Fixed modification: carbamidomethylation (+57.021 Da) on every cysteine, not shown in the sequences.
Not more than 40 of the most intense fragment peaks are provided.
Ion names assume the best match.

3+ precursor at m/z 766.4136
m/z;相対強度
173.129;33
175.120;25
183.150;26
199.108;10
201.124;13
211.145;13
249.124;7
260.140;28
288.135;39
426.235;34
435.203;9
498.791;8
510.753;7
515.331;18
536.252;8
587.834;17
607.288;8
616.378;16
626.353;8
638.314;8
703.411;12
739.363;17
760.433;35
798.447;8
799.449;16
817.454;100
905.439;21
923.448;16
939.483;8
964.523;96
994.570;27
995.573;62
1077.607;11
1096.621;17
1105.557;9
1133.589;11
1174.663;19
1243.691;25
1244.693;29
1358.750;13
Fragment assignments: a2 at 173.129, y1 at 175.120, internal-PI-CO at 183.150, internal-PT at 199.108, b2 at 201.124, internal-PI at 211.145, internal-PTLN at 426.235, y5 at 515.331, y12 2+ at 587.834, y6 at 616.378, b6 at 626.353, internal-PTLNPD at 638.314, y7 at 703.411, y8 at 760.433, y9-H2O at 799.449, y9 at 817.454, b9 at 939.483, y10 at 964.523, y11 at 1077.607, b11-H2O at 1105.557, y12 at 1174.663, y13-H2O at 1243.691, y13-H2O isotope at 1244.693, y14 at 1358.750
Best candidate: TVPTLNPDTPSPIFGGSTGGLLR - near certain
Modifications: none
Chemical formula: C102H165N27O33
Theoretical neutral mass: 2296.2063 Da
Error: +5.5 ppm
From protein: Photosystem I reaction center subunit II, chloroplastic (psaD, Q39615)
Residues: 54-76
Neutral mass: 2296.219 Da
Specificity: one end was not made by the enzyme
Order taken from the database: T1-V2, P3-N6, P7-T9, P10-S11, G19-L22

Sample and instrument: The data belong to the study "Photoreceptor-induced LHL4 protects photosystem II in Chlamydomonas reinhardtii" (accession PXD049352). This sample is of Chlamydomonas reinhardtii origin. Digestion of the proteins employed trypsin. Measured on Orbitrap Exploris 480.